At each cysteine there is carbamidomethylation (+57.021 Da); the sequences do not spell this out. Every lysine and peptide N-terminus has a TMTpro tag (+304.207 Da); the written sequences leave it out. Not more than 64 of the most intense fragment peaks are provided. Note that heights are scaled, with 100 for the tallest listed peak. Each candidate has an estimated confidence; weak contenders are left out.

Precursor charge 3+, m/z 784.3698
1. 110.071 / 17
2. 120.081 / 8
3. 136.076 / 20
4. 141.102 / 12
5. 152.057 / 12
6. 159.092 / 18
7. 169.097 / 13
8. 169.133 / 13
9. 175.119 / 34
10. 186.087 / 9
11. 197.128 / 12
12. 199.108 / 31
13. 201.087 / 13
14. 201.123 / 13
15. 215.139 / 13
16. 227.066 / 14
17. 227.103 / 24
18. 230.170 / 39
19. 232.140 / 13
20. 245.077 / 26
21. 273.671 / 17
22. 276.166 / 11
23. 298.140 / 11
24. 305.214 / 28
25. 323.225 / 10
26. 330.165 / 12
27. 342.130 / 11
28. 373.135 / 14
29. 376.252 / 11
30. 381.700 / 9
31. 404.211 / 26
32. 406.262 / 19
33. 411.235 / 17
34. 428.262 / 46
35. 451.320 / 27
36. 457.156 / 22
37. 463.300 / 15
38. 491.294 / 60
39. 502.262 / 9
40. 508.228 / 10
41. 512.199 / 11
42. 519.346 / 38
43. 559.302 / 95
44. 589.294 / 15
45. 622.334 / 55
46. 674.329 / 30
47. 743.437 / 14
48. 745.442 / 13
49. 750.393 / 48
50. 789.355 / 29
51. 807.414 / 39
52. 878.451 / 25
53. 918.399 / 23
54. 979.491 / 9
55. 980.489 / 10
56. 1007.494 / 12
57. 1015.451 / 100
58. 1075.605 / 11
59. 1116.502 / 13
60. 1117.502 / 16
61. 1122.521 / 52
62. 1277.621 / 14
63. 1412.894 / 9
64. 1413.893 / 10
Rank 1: WMQGAEDLTPEDDMPVGR [very strong]
Calculated monoisotopic mass: 2350.0894 Da; Mass error: -0.8 ppm; Matched intensity: 69%; Bonds covered: 16 of 17; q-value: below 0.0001; Protein match: Receptor-type tyrosine-protein phosphatase S (PTPRS, Q13332); Protein's organism: Homo sapiens; Measured neutral mass: 2350.088 Da
Labelled peaks:
1. 110.071 / 17 "unassigned"
2. 120.081 / 8 "unassigned"
3. 136.076 / 20 "unassigned"
4. 141.102 / 12 "unassigned"
5. 152.057 / 12 "unassigned"
6. 159.092 / 18 "Imm-W"
7. 169.097 / 13 "unassigned"
8. 169.133 / 13 "internal-PV-CO"
9. 175.119 / 34 "y1"
10. 186.087 / 9 "internal-QG"
11. 197.128 / 12 "internal-PV"
12. 199.108 / 31 "internal-TP"
13. 201.087 / 13 "internal-AE"
14. 201.123 / 13 "unassigned"
15. 215.139 / 13 "internal-LT"
16. 227.066 / 14 "internal-ED-H2O"
17. 227.103 / 24 "internal-PE"
18. 230.170 / 39 "unassigned"
19. 232.140 / 13 "y2"
20. 245.077 / 26 "internal-ED"
21. 273.671 / 17 "unassigned"
22. 276.166 / 11 "unassigned"
23. 298.140 / 11 "unassigned"
24. 305.214 / 28 "intact tag"
25. 323.225 / 10 "unassigned"
26. 330.165 / 12 "internal-DLT"
27. 342.130 / 11 "internal-PED"
28. 373.135 / 14 "internal-GAED"
29. 376.252 / 11 "unassigned"
30. 381.700 / 9 "unassigned"
31. 404.211 / 26 "unassigned"
32. 406.262 / 19 "unassigned"
33. 411.235 / 17 "y4-NH3"
34. 428.262 / 46 "y4"
35. 451.320 / 27 "unassigned"
36. 457.156 / 22 "internal-PEDD"
37. 463.300 / 15 "a1"
38. 491.294 / 60 "b1"
39. 502.262 / 9 "unassigned"
40. 508.228 / 10 "y9²⁺"
41. 512.199 / 11 "unassigned"
42. 519.346 / 38 "unassigned"
43. 559.302 / 95 "y5"
44. 589.294 / 15 "unassigned"
45. 622.334 / 55 "b2"
46. 674.329 / 30 "y6"
47. 743.437 / 14 "unassigned"
48. 745.442 / 13 "unassigned"
49. 750.393 / 48 "b3"
50. 789.355 / 29 "y7"
51. 807.414 / 39 "b4"
52. 878.451 / 25 "b5"
53. 918.399 / 23 "y8"
54. 979.491 / 9 "unassigned"
55. 980.489 / 10 "unassigned"
56. 1007.494 / 12 "b6"
57. 1015.451 / 100 "y9"
58. 1075.605 / 11 "unassigned"
59. 1116.502 / 13 "y10"
60. 1117.502 / 16 "y10 13C"
61. 1122.521 / 52 "b7"
62. 1277.621 / 14 "unassigned"
63. 1412.894 / 9 "unassigned"
64. 1413.893 / 10 "unassigned"

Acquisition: In terms of species, the sample is from Homo sapiens. The study asks how a gain-of-function mutation in the ubiquitin ligase adaptor KLHL24 causes heart failure. It compares patient-derived induced pluripotent stem cell cardiomyocytes carrying the mutation with gene-repaired isogenic controls by TMT proteomics, and patient left ventricle tissue with control tissue by label-free proteomics. The peptides come from proteins digested with trypsin. How were the spectra acquired? On Orbitrap Exploris 480, using HCD.